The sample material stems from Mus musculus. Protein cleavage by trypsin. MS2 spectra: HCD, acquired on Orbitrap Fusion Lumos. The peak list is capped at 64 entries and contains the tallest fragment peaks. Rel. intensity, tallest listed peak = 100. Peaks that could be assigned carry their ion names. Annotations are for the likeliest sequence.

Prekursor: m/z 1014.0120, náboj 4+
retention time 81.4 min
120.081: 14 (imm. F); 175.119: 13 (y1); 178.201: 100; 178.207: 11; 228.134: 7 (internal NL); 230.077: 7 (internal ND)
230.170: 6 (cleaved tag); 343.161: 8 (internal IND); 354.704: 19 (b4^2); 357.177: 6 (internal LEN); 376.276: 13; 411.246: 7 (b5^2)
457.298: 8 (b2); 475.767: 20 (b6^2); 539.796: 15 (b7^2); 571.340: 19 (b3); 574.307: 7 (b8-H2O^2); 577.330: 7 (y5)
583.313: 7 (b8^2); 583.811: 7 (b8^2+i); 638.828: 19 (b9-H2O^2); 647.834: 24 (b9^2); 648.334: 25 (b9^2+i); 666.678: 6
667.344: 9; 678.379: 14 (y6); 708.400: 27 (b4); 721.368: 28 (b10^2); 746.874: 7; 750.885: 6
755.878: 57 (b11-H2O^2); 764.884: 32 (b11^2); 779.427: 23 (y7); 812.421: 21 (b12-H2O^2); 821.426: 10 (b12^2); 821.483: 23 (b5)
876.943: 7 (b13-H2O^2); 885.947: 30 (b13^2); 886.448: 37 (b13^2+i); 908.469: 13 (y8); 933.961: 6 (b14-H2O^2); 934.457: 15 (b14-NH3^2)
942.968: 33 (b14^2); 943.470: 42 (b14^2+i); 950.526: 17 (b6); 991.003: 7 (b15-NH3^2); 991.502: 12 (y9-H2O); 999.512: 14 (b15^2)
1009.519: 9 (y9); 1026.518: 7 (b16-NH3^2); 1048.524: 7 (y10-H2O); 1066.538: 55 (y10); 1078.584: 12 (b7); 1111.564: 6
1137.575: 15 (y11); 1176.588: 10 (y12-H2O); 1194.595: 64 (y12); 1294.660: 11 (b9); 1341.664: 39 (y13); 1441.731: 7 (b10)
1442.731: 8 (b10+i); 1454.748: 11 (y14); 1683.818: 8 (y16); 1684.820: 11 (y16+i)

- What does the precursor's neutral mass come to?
  The neutral mass is 4052.019 Da, from (m/z − 1.00728) × 4.

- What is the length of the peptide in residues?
  It contains 35 residues.

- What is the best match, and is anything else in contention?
  [TMT6plex]-QVNHIEQSEFSLENLASTINDLFGAGTETTSTTLR, probability 0.98